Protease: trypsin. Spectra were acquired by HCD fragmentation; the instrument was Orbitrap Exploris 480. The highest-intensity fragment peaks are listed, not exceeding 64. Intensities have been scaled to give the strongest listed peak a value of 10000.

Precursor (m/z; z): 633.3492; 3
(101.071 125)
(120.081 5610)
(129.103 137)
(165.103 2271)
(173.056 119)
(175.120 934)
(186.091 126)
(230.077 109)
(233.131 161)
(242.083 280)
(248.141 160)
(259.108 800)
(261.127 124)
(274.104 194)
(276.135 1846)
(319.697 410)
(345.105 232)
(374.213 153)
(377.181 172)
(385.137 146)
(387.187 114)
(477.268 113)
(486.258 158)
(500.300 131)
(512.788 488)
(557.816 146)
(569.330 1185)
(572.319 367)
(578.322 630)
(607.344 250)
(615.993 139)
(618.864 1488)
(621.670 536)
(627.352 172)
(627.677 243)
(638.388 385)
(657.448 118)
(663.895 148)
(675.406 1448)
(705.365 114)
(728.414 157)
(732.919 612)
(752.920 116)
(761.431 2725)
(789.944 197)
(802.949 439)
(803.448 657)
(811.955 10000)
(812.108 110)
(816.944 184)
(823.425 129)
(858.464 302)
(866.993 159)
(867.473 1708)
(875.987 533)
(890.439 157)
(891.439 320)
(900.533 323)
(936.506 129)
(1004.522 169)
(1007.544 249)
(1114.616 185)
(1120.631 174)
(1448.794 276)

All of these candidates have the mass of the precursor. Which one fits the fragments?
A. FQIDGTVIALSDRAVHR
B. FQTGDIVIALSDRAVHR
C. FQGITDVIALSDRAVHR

B fits best. The b and y ion matches total 10 for A, 14 for B and 10 for C.

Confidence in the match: high
Ions assigned:
| m/z | ion |
|---|---|
| 101.07 | imm. Q |
| 120.08 | imm. F |
| 175.12 | y(1) |
| 233.13 | y(4)-NH3^2 |
| 248.14 | a(2) |
| 259.11 | b(2)-NH3 |
| 274.10 | int(TGD) |
| 276.14 | b(2) |
| 319.70 | y(5)^2 |
| 377.18 | b(3) |
| 387.19 | int(TGDI) |
| 477.27 | y(8)^2 |
| 512.79 | y(9)^2 |
| 569.33 | y(10)^2 |
| 618.86 | y(11)^2 |
| 627.68 | prec-NH3^3 |
| 638.39 | y(5) |
| 675.41 | y(12)^2 |
| 732.92 | y(13)^2 |
| 752.92 | y(14)-NH3^2 |
| 761.43 | y(14)^2 |
| 802.95 | y(15)-H2O^2 |
| 803.45 | y(15)-NH3^2 |
| 811.96 | y(15)^2 |
| 823.43 | y(7)-NH3 |
| 867.47 | y(16)-NH3^2 |
| 875.99 | y(16)^2 |
| 936.51 | y(8)-NH3 |
| 1007.54 | y(9)-NH3 |
| 1120.63 | y(10)-NH3 |
Likely co-fragmented peptide: DGGDVELVDVGADGVVKVR/3 at m/z 633.67, with b(2) 173.06, b(3) 230.08, b(4) 345.11, y(6) 657.45, y(9) 900.53